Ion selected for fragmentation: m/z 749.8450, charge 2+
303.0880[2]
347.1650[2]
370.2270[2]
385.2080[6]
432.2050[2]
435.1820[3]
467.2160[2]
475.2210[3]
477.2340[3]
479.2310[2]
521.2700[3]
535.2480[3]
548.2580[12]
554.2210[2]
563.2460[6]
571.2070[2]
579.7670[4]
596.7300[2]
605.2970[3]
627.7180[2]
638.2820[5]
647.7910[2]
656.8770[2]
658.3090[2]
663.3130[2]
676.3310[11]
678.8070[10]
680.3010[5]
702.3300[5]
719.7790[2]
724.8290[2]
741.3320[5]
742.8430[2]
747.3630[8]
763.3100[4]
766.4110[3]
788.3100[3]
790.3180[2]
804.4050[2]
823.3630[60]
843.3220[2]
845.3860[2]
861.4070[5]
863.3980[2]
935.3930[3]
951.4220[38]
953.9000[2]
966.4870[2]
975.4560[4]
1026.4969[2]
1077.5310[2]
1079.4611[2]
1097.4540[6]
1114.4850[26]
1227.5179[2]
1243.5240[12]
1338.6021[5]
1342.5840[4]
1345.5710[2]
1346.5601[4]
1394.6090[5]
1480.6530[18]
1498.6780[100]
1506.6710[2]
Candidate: AAIEYQANYQGDR
Match confidence: 99%
PTMs: none
Calculated mass: 1497.6848 Da
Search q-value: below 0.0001
Source protein: 5-aminolevulinate synthase (PDIGIT_LOCUS6496, A0A9W4XUL4)
Location: 437-449
Protein's organism: Periconia digitata
Marked peaks:
* 347.1650 = y3
* 385.2080 = b4
* 475.2210 = y4
* 477.2340 = internal AIEY
* 638.2820 = y5
* 658.3090 = b6-H2O
* 676.3310 = b6
* 678.8070 = y11++
* 741.3320 = precursor-NH3++
* 747.3630 = b7
* 823.3630 = y7
* 861.4070 = b8
* 951.4220 = y8
* 1097.4540 = y9-NH3
* 1114.4850 = y9
* 1243.5240 = y10
* 1338.6021 = y11-H2O
* 1498.6780 = precursor

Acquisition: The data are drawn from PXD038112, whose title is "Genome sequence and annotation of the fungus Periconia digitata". Sample: Periconia digitata. Sample details: strain: Y3 (CNCM I-4278); material: mycelium. Digestion was done with trypsin. Instrument of acquisition: timsTOF Pro.